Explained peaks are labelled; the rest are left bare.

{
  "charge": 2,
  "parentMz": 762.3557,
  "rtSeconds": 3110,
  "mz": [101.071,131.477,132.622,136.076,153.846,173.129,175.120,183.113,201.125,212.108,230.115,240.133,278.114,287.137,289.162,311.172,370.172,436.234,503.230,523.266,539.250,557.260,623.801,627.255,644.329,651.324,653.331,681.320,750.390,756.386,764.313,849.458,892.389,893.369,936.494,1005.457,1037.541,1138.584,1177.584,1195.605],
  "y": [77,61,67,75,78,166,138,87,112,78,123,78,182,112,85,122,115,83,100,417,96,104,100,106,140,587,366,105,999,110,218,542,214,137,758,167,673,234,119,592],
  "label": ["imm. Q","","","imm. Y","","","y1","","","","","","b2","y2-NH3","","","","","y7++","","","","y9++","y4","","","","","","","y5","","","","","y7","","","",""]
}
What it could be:
  YNLQLQHYC(+57.02)ER (confidence 99%)
Error: -1.2 ppm
Matched intensity: 15%
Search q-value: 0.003
Neutral mass: 1522.697 Da
Order not shown by the fragments: Y1-N2, L3-Q4, L5-Q6, Y8-E10
Likely co-fragmented peptide: VTQGTTSVVQSFNR, 2+, precursor 762.40. Ions: 201.125 -> b2 | 289.162 -> y2 | 523.266 -> y4 | 651.324 -> y5 | 750.390 -> y6 | 849.458 -> y7 | 936.494 -> y8 | 1037.541 -> y9 | 1138.584 -> y10 | 1195.605 -> y11

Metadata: Material from Homo sapiens was analysed. Sample conditions: strain: HCCLM3; material: cells; treatment: ionizing irradiation; extract: CRTC2 pull-down, tryptic digest. The peptides result from digestion with trypsin. Fragmentation by HCD; spectra measured on Orbitrap Eclipse.